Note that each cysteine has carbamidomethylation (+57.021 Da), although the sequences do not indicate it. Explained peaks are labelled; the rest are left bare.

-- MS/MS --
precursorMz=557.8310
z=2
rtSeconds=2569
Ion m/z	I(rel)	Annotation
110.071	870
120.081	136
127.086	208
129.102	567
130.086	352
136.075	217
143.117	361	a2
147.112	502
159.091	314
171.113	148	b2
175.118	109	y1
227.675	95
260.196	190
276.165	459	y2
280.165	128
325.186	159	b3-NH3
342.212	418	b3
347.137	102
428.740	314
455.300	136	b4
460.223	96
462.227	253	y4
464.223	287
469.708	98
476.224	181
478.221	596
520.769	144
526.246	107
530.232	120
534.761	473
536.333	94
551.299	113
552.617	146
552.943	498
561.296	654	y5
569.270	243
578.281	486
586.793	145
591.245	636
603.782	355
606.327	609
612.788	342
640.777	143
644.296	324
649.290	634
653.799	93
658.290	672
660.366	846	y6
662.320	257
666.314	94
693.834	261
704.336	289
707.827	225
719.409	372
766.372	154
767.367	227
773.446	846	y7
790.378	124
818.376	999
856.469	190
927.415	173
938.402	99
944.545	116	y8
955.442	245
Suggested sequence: GIK[Carbamyl]LVVADTR 0.90
Molecular formula: C48H87N15O15; Calculated mass: 1113.6506 Da; Precursor error: -2.8 ppm; Matched intensity: 23%; Cleavages seen: 7 of 9; From protein: Ubiquitin-like modifier-activating enzyme 1 (UBA1, P22314); Species: Homo sapiens; Measured neutral mass: 1113.647 Da; Order not shown by the fragments: G1-I2, A7-D8

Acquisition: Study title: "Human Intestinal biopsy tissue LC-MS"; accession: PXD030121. The sample was taken from Homo sapiens. Sample conditions: material: colon biopsy tissue; clinical group: severe ulcerative colitis; treatment: none (no infliximab history). The protease used was trypsin. The instrument in this experiment was Orbitrap Exploris 480; ions were fragmented by HCD.